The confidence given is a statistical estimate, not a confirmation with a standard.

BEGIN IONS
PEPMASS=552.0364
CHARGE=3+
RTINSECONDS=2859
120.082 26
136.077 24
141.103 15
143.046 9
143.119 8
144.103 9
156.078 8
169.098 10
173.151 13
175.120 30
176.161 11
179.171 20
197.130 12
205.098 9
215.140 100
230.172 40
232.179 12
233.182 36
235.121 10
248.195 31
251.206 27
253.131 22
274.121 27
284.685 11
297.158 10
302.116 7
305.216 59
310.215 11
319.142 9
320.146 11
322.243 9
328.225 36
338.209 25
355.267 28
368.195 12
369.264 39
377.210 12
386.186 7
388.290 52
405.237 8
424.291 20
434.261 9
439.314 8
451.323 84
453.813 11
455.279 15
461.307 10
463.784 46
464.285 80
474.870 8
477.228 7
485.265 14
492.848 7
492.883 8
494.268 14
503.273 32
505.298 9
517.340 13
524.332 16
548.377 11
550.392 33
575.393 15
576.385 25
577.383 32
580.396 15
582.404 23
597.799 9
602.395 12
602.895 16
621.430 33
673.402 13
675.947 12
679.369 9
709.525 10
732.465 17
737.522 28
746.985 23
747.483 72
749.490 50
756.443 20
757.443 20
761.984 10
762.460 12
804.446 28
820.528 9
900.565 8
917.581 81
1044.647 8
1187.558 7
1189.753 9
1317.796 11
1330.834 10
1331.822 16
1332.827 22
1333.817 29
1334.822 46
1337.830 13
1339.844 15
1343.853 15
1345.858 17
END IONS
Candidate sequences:
* [TMTpro]-K[TMTpro]PAQAVK[TMTpro], very strong
Molecular formula: C57[13C]21H135N13[15N]6O18
Monoisotopic mass: 1653.0759 Da
Mass error: +6.9 ppm
Backbone bonds with an ion: 6 of 6
Organism: Mus musculus
Precursor neutral mass: 1653.087 Da
Stretches of unproven order: none
Explained peaks: 305.216 is intact tag; 369.264 is b1++; 451.323 is y1; 517.340 is b4++; 550.392 is y2; 602.395 is b6++; 602.895 is b6++ isotope; 621.430 is y3; 709.525 is a1; 732.465 is y4-NH3; 737.522 is b1; 749.490 is y4; 820.528 is y5; 917.581 is y6

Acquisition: The sample under study is from Mus musculus. Experimental condition: run type: fraction series; material: hippocampus; fraction: 20. The proteins underwent trypsin digestion. Spectra were recorded on Orbitrap Exploris 480 using HCD fragmentation.